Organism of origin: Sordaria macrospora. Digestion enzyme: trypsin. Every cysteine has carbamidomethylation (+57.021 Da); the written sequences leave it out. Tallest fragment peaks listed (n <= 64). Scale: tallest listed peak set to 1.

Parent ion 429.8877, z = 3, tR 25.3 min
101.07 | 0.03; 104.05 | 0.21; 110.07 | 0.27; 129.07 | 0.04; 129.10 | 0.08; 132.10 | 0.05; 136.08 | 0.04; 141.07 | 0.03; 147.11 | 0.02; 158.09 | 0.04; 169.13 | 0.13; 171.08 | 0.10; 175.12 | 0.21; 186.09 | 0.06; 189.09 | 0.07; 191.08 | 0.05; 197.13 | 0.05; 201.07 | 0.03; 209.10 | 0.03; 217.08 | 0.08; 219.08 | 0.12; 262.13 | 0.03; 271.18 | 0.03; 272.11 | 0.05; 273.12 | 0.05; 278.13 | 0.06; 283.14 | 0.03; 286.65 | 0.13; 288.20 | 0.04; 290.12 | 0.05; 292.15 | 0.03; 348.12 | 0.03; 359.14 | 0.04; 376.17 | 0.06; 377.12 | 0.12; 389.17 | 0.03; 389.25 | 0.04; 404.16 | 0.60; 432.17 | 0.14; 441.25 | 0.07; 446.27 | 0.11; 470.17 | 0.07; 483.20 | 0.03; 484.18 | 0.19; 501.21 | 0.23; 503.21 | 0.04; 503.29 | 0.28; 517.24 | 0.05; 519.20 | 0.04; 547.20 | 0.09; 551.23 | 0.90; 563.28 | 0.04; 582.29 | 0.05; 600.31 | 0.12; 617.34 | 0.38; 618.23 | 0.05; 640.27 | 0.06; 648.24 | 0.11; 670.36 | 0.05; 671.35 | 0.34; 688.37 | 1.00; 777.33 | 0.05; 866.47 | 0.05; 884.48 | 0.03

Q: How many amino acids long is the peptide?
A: The peptide is 13 residues long.

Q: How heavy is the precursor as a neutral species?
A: 1286.641 Da, i.e. (m/z − 1.00728) × 3.

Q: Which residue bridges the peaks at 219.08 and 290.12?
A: The interval measures 71.04 and matches alanine (A), residue mass 71.04.

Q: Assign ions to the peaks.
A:
y1 +R 175.12
y2 +I 288.20
y3 +T 389.25
y4 +G 446.27
y5 +G 503.29
y6 +N 617.34
y7 +A 688.37
y9 +PV 884.48
b2 +MS 219.08
b3 +A 290.12
b4 +N 404.16
b5 +P 501.21
y1-NH3 158.09
y2-NH3 271.18
y6-NH3 600.31
y7-H2O 670.36
y7-NH3 671.35
y9-H2O 866.47
b2-H2O 201.07
b3-H2O 272.11
b5-H2O 483.20
b5-NH3 484.18
a2 191.08
a4 376.17
internal PV-CO 169.13
internal AN 186.09
internal PV 197.13
internal SAN 273.12
internal ANP 283.14
imm M 104.05

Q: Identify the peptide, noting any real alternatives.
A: MSANPVANGGTIR
Posterior probability: 99%

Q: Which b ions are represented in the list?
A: b2, b3, b4 and b5.

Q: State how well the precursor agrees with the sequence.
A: We calculate m/z 429.8873, so the error is +0.9 ppm.

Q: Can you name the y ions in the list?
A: y1, y2, y3, y4, y5, y6, y7 and y9.